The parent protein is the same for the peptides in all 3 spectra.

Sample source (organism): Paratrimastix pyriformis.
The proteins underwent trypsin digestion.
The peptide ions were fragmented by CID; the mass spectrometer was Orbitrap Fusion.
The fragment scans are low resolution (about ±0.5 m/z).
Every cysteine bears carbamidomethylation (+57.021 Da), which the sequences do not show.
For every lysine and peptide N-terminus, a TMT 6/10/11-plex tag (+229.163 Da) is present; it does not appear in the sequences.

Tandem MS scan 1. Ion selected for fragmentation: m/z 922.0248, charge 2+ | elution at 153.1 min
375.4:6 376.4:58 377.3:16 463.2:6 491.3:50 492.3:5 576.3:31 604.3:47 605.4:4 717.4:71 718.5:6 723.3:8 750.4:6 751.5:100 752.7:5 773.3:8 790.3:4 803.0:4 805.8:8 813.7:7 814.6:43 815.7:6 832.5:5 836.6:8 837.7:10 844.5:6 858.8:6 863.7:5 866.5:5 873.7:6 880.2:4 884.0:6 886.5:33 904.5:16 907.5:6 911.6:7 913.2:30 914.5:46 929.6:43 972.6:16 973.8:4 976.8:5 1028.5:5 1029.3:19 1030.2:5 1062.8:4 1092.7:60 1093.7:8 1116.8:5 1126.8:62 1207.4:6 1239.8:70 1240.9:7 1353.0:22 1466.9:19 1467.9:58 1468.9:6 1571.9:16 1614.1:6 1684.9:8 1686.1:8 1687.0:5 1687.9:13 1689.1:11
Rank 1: FNIFYPDLIDK
Chance of being right: 99%
Assigned peaks:
m/z 376.4: y1
m/z 463.2: a2
m/z 491.3: y2 or b2
m/z 576.3: a3
m/z 604.3: b3 or y3
m/z 717.4: y4
m/z 718.5: y4 iso1
m/z 723.3: a4
m/z 751.5: b4
m/z 832.5: y5
m/z 911.6: y6-H2O
m/z 913.2: precursor-H2O(2+)
m/z 914.5: b5
m/z 929.6: y6
m/z 1092.7: y7
m/z 1093.7: y7 iso1
m/z 1126.8: b7
m/z 1239.8: y8
m/z 1240.9: y8 iso1
m/z 1353.0: y9 or b9
m/z 1466.9: y10
m/z 1467.9: b10
m/z 1468.9: b10 iso1

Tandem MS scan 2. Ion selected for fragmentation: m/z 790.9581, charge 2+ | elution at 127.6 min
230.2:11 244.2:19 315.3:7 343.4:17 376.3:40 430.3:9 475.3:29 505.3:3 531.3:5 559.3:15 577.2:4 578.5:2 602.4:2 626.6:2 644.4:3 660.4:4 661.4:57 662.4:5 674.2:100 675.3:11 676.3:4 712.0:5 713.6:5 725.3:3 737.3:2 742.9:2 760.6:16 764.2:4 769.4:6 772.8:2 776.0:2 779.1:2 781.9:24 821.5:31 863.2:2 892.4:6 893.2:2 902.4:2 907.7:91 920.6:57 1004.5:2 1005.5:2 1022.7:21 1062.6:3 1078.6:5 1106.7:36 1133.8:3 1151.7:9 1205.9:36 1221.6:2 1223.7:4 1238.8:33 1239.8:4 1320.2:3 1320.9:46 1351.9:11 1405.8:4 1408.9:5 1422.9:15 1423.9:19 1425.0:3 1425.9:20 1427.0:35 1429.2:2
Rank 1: LSEDFVWVK
Chance of being right: 99%
Assigned peaks:
m/z 315.3: a1
m/z 343.4: b1
m/z 376.3: y1
m/z 430.3: b2
m/z 475.3: y2
m/z 531.3: a3
m/z 559.3: b3
m/z 644.4: y3-NH3
m/z 661.4: y3
m/z 662.4: y3 iso1
m/z 674.2: b4
m/z 675.3: b4 iso1
m/z 760.6: y4
m/z 781.9: precursor-H2O(2+)
m/z 821.5: b5
m/z 907.7: y5
m/z 920.6: b6
m/z 1004.5: y6-H2O
m/z 1022.7: y6
m/z 1078.6: a7
m/z 1106.7: b7
m/z 1133.8: y7-H2O
m/z 1151.7: y7
m/z 1205.9: b8
m/z 1238.8: y8
m/z 1239.8: y8 iso1

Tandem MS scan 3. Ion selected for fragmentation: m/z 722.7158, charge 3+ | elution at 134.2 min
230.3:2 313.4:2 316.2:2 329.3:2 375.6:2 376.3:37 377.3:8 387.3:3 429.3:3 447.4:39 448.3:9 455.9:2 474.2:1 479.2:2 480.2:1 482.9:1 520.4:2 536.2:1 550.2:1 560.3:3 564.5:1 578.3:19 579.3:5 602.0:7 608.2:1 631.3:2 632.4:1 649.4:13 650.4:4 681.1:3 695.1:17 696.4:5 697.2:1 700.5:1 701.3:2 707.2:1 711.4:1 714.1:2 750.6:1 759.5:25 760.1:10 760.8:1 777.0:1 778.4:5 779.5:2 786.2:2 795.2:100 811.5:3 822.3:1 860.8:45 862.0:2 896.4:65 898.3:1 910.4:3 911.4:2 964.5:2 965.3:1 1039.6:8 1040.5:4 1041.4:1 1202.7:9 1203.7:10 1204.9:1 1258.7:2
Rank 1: VGGPGVDVEYWEAMAK
Chance of being right: 99%
Assigned peaks:
m/z 376.3: y1
m/z 377.3: y1 iso1
m/z 429.3: y2-H2O
m/z 447.4: y2
m/z 448.3: y2 iso1
m/z 520.4: b9(2+)
m/z 560.3: y3-H2O
m/z 578.3: y3
m/z 602.0: b10(2+)
m/z 649.4: y4
m/z 650.4: y4 iso1
m/z 695.1: b11(2+)
m/z 696.4: b6
m/z 697.2: b6 iso1
m/z 759.5: b12(2+)
m/z 778.4: y5
m/z 779.5: y5 iso1
m/z 795.2: b13(2+)
m/z 811.5: b7
m/z 860.8: b14(2+)
m/z 896.4: b15(2+)
m/z 1039.6: b9
m/z 1040.5: b9 iso1
m/z 1202.7: b10

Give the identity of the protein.
Splicing factor Cactin (PAPYR_9748, A0ABQ8UEU6).

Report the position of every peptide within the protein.
LSEDFVWVK (61-69), VGGPGVDVEYWEAMAK (325-340), FNIFYPDLIDK (553-563).

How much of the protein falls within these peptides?
Residues covered: 36; residues in the protein: 633; coverage: 6%.